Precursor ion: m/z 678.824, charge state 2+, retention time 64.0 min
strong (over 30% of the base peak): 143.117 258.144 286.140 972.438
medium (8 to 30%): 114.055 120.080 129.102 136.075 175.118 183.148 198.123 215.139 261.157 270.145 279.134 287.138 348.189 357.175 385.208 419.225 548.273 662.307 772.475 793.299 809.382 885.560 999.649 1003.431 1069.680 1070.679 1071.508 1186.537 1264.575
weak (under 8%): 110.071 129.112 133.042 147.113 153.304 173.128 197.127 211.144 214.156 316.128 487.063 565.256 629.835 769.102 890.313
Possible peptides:
#1 [Carbamidomethyl]-IDVYFNEASGGK 0.85
PTMs: carbamidomethylation on the N-terminus
Elemental formula: C60H89N15O21
Observed mass: 1355.633 Da
Residues whose order the peaks leave open: none
Identified fragments: 120.080 [immonium F], 129.102 [y1-H2O+], 136.075 [immonium Y], 143.117 [a1+], 147.113 [y1+], 258.144 [a2+], 261.157 [y3+], 286.140 [b2+], 348.189 [y4+], 385.208 [b3+], 419.225 [y5+], 548.273 [b4+], 662.307 [y7+], 809.382 [b6+], 972.438 [y9+], 1071.508 [y10+], 1186.537 [y11+]

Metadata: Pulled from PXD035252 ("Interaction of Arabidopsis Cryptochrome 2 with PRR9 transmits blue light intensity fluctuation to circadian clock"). The sample analysed here came from Arabidopsis thaliana. The digestion used trypsin. Fragmentation was carried out by HCD, with Orbitrap Fusion Lumos as the instrument.